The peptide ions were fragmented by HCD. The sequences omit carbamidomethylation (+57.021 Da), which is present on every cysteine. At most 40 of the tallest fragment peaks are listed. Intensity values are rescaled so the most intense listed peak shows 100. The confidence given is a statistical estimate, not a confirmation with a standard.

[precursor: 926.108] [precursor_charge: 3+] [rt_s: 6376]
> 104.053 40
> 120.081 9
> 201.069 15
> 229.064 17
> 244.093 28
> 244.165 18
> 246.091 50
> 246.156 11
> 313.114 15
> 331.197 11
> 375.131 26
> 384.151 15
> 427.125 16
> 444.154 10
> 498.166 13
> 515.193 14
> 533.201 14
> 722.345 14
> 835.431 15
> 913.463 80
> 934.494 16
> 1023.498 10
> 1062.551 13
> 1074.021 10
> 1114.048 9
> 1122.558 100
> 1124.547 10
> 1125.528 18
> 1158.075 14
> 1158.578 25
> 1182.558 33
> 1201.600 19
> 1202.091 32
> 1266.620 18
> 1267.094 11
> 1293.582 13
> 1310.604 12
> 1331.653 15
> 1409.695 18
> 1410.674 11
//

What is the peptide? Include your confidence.
MNESAPTGITDHIVQGPDPNLEESPK
Certainty: 99%

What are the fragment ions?
1122.558: y21^2+
913.463: y8
246.091: b2
104.053: Imm-M
1182.558: y11
244.093: int NE
375.131: b3
1158.578: y22^2+ M+1
1201.600: y23^2+
1409.695: y13
1125.528: y10
244.165: y2
229.064: b2-17
515.193: b5-18
1158.075: y22^2+
533.201: b5
1293.582: y12-17
1310.604: y12
331.197: y3
1267.094: b24^2+
1074.021: y20^2+
1023.498: y19^2+
444.154: b4-18
1114.048: y21-17^2+

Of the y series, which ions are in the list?
y2, y3, y8, y10, y11, y12, y13, y19, y20, y21, y22 and y23.

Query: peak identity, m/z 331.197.
The peak at m/z 331.197 belongs to y3, i.e. the last 3 residues (SPK), charge 1+.